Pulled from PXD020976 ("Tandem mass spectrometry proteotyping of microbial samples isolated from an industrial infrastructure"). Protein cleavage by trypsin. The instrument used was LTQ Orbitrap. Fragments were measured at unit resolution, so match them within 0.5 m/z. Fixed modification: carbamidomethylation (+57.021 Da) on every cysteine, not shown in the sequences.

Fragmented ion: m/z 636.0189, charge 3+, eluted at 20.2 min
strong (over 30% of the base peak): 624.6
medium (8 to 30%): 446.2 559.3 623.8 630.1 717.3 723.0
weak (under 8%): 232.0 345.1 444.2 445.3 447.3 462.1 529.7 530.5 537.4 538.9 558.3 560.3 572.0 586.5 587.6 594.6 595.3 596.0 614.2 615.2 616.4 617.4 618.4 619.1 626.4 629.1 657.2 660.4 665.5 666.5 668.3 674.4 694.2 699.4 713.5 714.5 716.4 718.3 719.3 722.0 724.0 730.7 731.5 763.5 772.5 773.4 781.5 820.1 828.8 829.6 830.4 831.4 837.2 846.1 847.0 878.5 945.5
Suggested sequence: QSFVGLSNKDLGTITLGR (0.99)
PTMs: none
Formula: C83H140N24O27
Calculated mass: 1905.0320 Da
Precursor error: +1.5 ppm
Intensity explained: 38%
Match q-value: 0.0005
Neutral mass: 1905.035 Da
Order taken from the database: Q1-S2, F3-V4, G5-D10, L16-R18
Annotation:
y4: 446.2
y4 iso1: 447.3
b10-H2O^2+: 529.7
y5: 559.3
y5 iso1: 560.3
b11^2+: 595.3
b6-H2O: 614.2
b12^2+: 623.8
precursor-H2O^3+: 630.1
y6: 660.4
b13^2+: 674.4
y7: 717.3
y7 iso1: 718.3
y14^2+: 723.0
b15^2+: 781.5
y8: 830.4
y8 iso1: 831.4
y16^2+: 846.1